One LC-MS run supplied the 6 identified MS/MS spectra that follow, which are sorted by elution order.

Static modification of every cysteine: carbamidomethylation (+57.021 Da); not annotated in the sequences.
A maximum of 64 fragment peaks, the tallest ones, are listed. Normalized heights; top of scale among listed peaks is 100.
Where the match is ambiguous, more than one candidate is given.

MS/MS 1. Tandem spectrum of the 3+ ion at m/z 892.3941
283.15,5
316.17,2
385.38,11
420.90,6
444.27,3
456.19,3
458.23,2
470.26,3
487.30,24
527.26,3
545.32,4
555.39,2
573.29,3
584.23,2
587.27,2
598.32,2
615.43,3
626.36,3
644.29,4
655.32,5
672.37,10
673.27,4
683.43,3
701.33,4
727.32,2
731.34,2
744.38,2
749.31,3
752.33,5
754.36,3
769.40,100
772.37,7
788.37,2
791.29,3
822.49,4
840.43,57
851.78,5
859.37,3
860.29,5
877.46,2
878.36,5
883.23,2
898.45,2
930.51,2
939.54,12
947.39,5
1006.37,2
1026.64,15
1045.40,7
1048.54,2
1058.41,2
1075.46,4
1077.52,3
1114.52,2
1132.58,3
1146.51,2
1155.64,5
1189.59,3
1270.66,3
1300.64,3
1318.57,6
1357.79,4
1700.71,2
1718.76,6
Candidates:
* VSAADEAGASGESGESDESVAPGQPAGSR (0.99)
Bonds covered: 18 of 28
Order not shown by the fragments: V1-D5, A9-S10, G11-E12, P25-R29
Identified fragments: 487.30 is y5 | 615.43 is y6 | 672.37 is y7 | 769.40 is y8 | 385.38 is y8 2+ | 840.43 is y9 | 420.90 is y9 2+ | 939.54 is y10 | 1026.64 is y11 | 1155.64 is y12 | 1270.66 is y13 | 1357.79 is y14 | 444.27 is b5 | 573.29 is b6 | 644.29 is b7 | 701.33 is b8 | 859.37 is b10 | 1045.40 is b12 | 1132.58 is b13 | 1189.59 is b14 | 1318.57 is b15 | 655.32 is y7-NH3 | 822.49 is y9-H2O | 626.36 is b7-H2O | 754.36 is b9-H2O | 898.45 is b11-H2O | 1114.52 is b13-H2O | 1300.64 is b15-H2O | 1718.76 is b19-H2O | 545.32 is a6 | 673.27 is y7 isotope

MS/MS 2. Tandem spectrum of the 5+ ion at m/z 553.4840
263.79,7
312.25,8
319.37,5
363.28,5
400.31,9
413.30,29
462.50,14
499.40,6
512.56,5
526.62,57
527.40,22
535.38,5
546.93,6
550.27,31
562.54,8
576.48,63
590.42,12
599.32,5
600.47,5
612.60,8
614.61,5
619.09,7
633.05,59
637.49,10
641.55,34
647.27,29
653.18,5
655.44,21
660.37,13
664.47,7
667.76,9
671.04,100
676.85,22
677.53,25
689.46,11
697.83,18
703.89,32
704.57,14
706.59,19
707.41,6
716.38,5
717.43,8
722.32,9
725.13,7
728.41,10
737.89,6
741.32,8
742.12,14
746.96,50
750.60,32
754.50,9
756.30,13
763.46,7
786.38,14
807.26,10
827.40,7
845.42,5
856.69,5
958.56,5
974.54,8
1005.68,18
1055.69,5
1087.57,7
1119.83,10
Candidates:
* RAGDVTGEHEVLFAGNREAVELTHR (0.99)
Bonds covered: 16 of 24
Order not shown by the fragments: R1-D4, G7-E8, G15-E18, H24-R25
Identified fragments: 312.25 is y2 | 413.30 is y3 | 263.79 is y4 2+ | 655.44 is y5 | 754.50 is y6 | 641.55 is y11 2+ | 676.85 is y12 2+ | 750.60 is y13 2+ | 807.26 is y14 2+ | 856.69 is y15 2+ | 660.37 is y17 3+ | 722.32 is y19 3+ | 400.31 is b4 | 499.40 is b5 | 600.47 is b6 | 786.38 is b8 | 462.50 is b9 2+ | 576.48 is b11 2+ | 633.05 is b12 2+ | 706.59 is b13 2+ | 742.12 is b14 2+ | 647.27 is b18 3+ | 1005.68 is b19 2+ | 671.04 is b19 3+ | 703.89 is b20 3+ | 1119.83 is b21 2+ | 746.96 is b21 3+ | 637.49 is y5-H2O | 526.62 is y4 or b10 2+ | 550.27 is prec-H2O 5+

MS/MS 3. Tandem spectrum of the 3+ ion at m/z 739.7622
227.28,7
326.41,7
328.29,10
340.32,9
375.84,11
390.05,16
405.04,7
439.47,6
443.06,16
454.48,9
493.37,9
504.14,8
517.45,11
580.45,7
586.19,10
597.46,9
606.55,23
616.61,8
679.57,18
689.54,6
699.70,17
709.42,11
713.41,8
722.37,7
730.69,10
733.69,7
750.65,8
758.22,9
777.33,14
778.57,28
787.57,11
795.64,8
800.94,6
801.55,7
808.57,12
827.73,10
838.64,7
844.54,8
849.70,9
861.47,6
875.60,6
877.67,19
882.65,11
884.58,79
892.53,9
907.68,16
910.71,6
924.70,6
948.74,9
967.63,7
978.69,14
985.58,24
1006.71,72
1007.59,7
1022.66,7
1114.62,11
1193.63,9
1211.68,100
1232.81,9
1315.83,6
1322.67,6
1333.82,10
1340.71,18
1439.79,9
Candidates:
* RKPVVVVVEPETPGNVGTIAR (0.99)
Bonds covered: 11 of 20
Order not shown by the fragments: R1-V5, G14-N15, G17-R21
Identified fragments: 517.45 is y5 | 787.57 is y8 | 884.58 is y9 | 443.06 is y9 2+ | 985.58 is y10 | 493.37 is y10 2+ | 1114.62 is y11 | 1211.68 is y12 | 606.55 is y12 2+ | 1340.71 is y13 | 1439.79 is y14 | 580.45 is b5 | 679.57 is b6 | 340.32 is b6 2+ | 778.57 is b7 | 390.05 is b7 2+ | 877.67 is b8 | 439.47 is b8 2+ | 1006.71 is b9 | 504.14 is b9 2+ | 1232.81 is b11 | 1333.82 is b12 | 801.55 is b15 2+ | 713.41 is y7-NH3 | 597.46 is y12-H2O 2+ | 1322.67 is y13-H2O | 1315.83 is b12-H2O | 750.65 is a7 | 849.70 is a8 | 978.69 is a9 | 1007.59 is b9 isotope

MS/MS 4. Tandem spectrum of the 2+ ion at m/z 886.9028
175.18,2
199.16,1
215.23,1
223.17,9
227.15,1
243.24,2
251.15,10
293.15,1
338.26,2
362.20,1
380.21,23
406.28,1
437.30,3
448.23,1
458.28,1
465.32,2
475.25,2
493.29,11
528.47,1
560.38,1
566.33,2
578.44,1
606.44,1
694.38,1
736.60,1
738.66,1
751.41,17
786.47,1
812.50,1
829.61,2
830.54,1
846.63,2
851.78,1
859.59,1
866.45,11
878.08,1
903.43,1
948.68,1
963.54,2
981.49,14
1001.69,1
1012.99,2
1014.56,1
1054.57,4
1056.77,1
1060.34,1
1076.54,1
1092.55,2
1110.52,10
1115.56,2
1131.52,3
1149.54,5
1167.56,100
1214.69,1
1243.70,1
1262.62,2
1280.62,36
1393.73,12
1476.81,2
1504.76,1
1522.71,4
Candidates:
* SYELVGEENGEEVYR (0.99)
Bonds covered: 8 of 14
Order not shown by the fragments: S1-Y2, V5-E8, N9-E11
Identified fragments: 175.18 is y1 | 338.26 is y2 | 437.30 is y3 | 566.33 is y4 | 866.45 is y7 | 1280.62 is y11 | 1393.73 is y12 | 1522.71 is y13 | 251.15 is b2 | 380.21 is b3 | 493.29 is b4 | 1262.62 is y11-H2O | 475.25 is b4-H2O | 223.17 is a2 | 465.32 is a4

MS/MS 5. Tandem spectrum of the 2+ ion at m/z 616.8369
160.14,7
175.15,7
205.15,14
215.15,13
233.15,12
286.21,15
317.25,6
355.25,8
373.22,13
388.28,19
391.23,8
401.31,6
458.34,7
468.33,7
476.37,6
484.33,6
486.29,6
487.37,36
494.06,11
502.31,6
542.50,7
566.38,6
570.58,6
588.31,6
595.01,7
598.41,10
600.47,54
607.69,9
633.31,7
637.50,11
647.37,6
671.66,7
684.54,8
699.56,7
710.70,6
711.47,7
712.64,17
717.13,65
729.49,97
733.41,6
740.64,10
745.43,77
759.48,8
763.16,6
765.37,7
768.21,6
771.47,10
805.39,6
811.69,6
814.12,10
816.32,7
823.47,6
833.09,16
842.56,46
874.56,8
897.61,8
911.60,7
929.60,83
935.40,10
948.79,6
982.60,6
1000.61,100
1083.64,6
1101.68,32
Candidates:
* MTASLEIVAAAR (0.99)
Bonds covered: 10 of 11
Order not shown by the fragments: none
Identified fragments: 175.15 is y1 | 317.25 is y3 | 388.28 is y4 | 487.37 is y5 | 600.47 is y6 | 729.49 is y7 | 842.56 is y8 | 929.60 is y9 | 1000.61 is y10 | 1101.68 is y11 | 233.15 is b2 | 391.23 is b4 | 633.31 is b6 | 711.47 is y7-H2O | 911.60 is y9-H2O | 982.60 is y10-H2O | 1083.64 is y11-H2O | 215.15 is b2-H2O | 286.21 is b3-H2O | 373.22 is b4-H2O | 486.29 is b5-H2O | 205.15 is a2 | 476.37 is a5 | 607.69 is prec-H2O 2+

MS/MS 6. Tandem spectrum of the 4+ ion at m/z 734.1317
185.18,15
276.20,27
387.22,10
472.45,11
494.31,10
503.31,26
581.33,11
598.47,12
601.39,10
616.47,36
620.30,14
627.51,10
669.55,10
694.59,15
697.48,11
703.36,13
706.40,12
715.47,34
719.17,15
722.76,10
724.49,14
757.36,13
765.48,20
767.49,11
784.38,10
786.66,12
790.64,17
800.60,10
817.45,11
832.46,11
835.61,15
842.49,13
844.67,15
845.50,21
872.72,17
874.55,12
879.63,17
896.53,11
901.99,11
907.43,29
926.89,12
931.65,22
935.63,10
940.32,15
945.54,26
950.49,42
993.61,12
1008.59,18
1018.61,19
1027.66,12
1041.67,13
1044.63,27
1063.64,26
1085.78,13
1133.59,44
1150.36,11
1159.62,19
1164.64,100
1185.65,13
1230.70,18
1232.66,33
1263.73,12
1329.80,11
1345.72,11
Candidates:
* VGLLFASGEAVEGVGESVVDSSEVINTLR (0.99)
Bonds covered: 13 of 28
Order not shown by the fragments: V1-A6, S7-E9, A10-V11, E12-G13, G15-V18, N26-R29
Identified fragments: 503.31 is y4 | 616.47 is y5 | 715.47 is y6 | 844.67 is y7 | 931.65 is y8 | 1018.61 is y9 | 1133.59 is y10 | 1232.66 is y11 | 601.39 is b6 | 874.55 is b9 | 1044.63 is b11 | 1230.70 is b13 | 1329.80 is b14 | 1159.62 is b24 2+ | 697.48 is y6-H2O | 765.48 is y14-H2O 2+ | 842.49 is b18-H2O 2+ | 945.54 is b10 or y18 2+

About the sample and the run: The study cultivates the Antarctic nanohaloarchaeon Candidatus Nanohaloarchaeum antarcticus and shows it depends on the haloarchaeal host Halorubrum lacusprofundi. Proteomics of an enrichment co-culture rich in the nanohaloarchaeon assessed its metabolic pathways and the very large SPEARE protein. Protein from one culture was separated by gel electrophoresis into molecular-weight slices, and each slice was analysed. The sample: run type: fraction series; organism: Candidatus Nanohaloarchaeum antarcticus with Halorubrum lacusprofundi (enrichment co-culture); material: cells (whole cell protein extract); extract: SDS-PAGE gel slice, in-gel trypsin digest; fraction: gel slice below 52 kDa. The digest was prepared with trypsin. MS/MS acquired on Orbitrap Fusion Lumos. Expect fragment mass errors of up to 0.5 m/z.